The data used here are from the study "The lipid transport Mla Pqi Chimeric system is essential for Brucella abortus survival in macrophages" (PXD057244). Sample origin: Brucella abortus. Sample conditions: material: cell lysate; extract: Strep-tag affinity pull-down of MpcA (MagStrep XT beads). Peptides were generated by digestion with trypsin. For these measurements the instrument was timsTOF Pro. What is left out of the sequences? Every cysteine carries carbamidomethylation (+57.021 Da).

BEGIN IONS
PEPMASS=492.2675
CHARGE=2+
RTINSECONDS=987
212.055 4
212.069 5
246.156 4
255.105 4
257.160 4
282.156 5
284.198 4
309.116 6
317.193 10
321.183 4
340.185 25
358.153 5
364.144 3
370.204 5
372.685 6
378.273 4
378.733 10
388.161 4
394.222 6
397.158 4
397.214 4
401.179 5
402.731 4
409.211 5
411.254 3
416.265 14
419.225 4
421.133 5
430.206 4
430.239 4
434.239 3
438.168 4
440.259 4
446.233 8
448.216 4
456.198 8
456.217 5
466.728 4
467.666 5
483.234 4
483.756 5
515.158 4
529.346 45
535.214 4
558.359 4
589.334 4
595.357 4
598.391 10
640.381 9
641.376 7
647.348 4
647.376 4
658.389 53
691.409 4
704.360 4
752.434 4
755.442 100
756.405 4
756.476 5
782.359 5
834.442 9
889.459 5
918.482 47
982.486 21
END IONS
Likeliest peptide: NNPELVAAR
Confidence in the match: high, 99%
Also possible: none
Mods: none | Formula: C41H70N14O14 | Calculated monoisotopic mass: 982.5196 Da | Precursor mass error: +0.9 ppm | Bond coverage: 6 of 8 | Protein's organism: Brucella abortus | Measured neutral mass: 982.520 Da | Order not shown by the fragments: A8-R9
Assignments:
ion	m/z
b2-17	212.07
y2	246.16
int. LVA	284.20
y3	317.19
y6-17^2	321.18
int. PEL	340.19
y4	416.27
prec-17^2	483.76
y5	529.35
y6-18	640.38
y6	658.39
y7	755.44